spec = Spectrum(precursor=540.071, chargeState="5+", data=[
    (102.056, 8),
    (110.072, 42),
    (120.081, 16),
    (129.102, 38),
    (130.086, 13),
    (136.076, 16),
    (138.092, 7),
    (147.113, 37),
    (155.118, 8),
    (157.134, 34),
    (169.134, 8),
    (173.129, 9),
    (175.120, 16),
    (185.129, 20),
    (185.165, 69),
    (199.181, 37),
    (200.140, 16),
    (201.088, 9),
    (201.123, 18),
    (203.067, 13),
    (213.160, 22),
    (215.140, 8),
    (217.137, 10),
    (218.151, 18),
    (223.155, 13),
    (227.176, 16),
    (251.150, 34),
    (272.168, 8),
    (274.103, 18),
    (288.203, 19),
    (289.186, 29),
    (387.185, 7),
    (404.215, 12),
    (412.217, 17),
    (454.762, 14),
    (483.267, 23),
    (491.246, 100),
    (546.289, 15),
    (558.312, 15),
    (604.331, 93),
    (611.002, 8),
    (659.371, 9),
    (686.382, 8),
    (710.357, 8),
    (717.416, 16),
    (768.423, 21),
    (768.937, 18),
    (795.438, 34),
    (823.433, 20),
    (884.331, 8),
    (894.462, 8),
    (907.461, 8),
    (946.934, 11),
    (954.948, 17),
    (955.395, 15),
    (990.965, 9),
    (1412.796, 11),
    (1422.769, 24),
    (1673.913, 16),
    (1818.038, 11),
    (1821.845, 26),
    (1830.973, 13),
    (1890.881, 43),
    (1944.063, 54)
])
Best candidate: HLKDESIIASMGHTDADSALLSDAAK
Confidence: probable, 90%
Alternative assignments: -
Mods: none
Intensity explained: 59%
Backbone bonds with an ion: 11 of 25
Species: Bacillus subtilis
Precursor neutral mass: 2695.319 Da
Labelled peaks:
491.25 → y5+
604.33 → y6+
1890.88 → b18-H2O+
110.07 → imm(H)
129.10 → y1-H2O+
199.18 → int. II-CO
147.11 → y1+
795.44 → a7+
251.15 → b2+
157.13 → int. IA-CO
289.19 → y3+
1821.85 → b17+
823.43 → b7+
185.13 → int. IA
218.15 → y2+
201.12 → y2-NH3+
274.10 → int. ADS
954.95 → b18++
412.22 → b7++
200.14 → y2-H2O+
717.42 → y7+
227.18 → int. II
130.09 → y1-NH3+
223.16 → a2+
203.07 → int. DS
404.22 → y4+
102.06 → imm(E)
387.19 → y4-NH3+

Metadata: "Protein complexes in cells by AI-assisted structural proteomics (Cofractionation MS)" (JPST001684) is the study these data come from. The origin of the sample is Bacillus subtilis subsp. subtilis str. 168. Experimental condition: strain: 168. Digestion of the proteins employed trypsin. Spectrometer: Q Exactive.